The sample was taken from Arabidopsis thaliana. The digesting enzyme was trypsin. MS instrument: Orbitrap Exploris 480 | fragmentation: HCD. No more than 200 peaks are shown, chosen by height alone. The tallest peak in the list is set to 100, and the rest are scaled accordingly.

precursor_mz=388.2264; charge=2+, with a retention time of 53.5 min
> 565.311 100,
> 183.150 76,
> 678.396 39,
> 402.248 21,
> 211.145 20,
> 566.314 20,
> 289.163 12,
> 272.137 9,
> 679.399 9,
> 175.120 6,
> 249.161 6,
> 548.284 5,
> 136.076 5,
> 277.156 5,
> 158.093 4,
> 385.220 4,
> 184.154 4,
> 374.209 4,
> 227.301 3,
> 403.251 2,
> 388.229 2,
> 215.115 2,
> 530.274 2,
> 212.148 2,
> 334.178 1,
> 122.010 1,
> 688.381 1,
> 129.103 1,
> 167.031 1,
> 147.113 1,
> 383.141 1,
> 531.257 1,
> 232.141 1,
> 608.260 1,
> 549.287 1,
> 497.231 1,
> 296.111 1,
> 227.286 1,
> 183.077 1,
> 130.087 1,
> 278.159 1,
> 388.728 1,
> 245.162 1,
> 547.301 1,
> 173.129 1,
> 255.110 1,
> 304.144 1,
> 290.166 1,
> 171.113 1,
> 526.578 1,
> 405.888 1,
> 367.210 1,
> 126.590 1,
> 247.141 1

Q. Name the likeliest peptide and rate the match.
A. PIYLGGR
Reliability: 99%

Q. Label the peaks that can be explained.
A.
136.08	immonium Y
158.09	y1-NH3
171.11	internal-LG
175.12	y1
183.15	a2
184.15	a2 isotope
211.15	b2
212.15	b2 isotope
215.12	y2-NH3
232.14	y2
249.16	internal-IY-CO
272.14	y3-NH3
277.16	internal-IY
278.16	internal-IY isotope
289.16	y3
290.17	y3 isotope
334.18	internal-YLG
374.21	b3
385.22	y4-NH3
388.23	parent 2+
388.73	parent 2+ isotope
402.25	y4
403.25	y4 isotope
548.28	y5-NH3
549.29	y5-NH3 isotope
565.31	y5
566.31	y5 isotope
678.40	y6
679.40	y6 isotope

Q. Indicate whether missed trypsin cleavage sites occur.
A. Zero.